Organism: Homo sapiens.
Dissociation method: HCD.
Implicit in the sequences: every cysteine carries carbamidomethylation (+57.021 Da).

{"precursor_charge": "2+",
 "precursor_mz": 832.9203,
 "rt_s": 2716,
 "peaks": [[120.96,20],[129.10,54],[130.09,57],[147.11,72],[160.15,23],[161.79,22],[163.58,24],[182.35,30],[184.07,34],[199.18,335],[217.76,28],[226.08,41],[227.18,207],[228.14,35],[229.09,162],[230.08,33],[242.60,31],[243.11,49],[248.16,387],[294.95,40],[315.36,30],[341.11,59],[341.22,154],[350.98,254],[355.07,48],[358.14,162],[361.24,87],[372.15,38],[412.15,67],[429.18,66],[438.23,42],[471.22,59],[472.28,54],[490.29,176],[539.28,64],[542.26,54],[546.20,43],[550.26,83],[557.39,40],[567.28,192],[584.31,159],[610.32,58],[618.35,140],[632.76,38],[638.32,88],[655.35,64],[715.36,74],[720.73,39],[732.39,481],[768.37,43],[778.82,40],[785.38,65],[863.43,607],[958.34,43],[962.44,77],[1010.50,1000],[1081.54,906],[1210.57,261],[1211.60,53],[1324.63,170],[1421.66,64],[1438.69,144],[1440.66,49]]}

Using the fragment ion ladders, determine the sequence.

Neutral precursor mass: 1663.826 Da, from m/z 832.9203 at charge 2+.

Beginning at water plus a proton (19.018), read the y ions from the C-terminus:
y1 147.11: +128.09 = K
y2 248.16: +101.05 = T
y3 361.24: +113.08 = L/I
y4 490.29: +129.05 = E
y5 618.35: +128.06 = Q
y6 732.39: +114.04 = N
y7 863.43: +131.04 = M
y8 1010.50: +147.07 = F
y9 1081.54: +71.04 = A
y10 1210.57: +129.03 = E
y11 1324.63: +114.06 = N
Last y -> MH+ (whole peptide): 340.20 = a stretch that the mass alone does not identify

b series, N-terminal end first, starting from the mass of a proton (1.007):
b2 227.18: +226.17 = a gap consistent with L/I + L/I
b3 341.22: +114.04 = N
b5 584.31: +243.09 = a mass that would fit D + Q, or E + N, or G + W
b6 655.35: +71.04 = A

Combined: [226.17 Da]NNEAFMNQELTK. These steps give only the mass of each gap. L is written for L/I.

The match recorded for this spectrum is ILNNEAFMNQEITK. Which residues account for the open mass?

Gap 226.17 -> IL (226.168)
The whole peptide comes to 1663.824 Da, against 1663.826 measured.

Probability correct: 99%
Assigned peaks: [(129.10, "y(1)-H2O"), (130.09, "y(1)-NH3"), (147.11, "y(1)"), (199.18, "a(2)"), (227.18, "b(2)"), (228.14, "internal-LN"), (229.09, "internal-NN"), (243.11, "internal-NQ"), (248.16, "y(2)"), (341.22, "b(3)"), (358.14, "internal-NNE"), (361.24, "y(3)"), (372.15, "internal-NQE"), (429.18, "internal-NNEA"), (438.23, "b(4)-NH3"), (471.22, "internal-LNNE"), (472.28, "y(4)-H2O"), (490.29, "y(4)"), (567.28, "b(5)-NH3"), (584.31, "b(5)"), (618.35, "y(5)"), (638.32, "b(6)-NH3"), (655.35, "b(6)"), (715.36, "y(6)-NH3"), (732.39, "y(6)"), (785.38, "b(7)-NH3"), (863.43, "y(7)"), (1010.50, "y(8)"), (1081.54, "y(9)"), (1210.57, "y(10)"), (1324.63, "y(11)"), (1421.66, "y(12)-NH3")]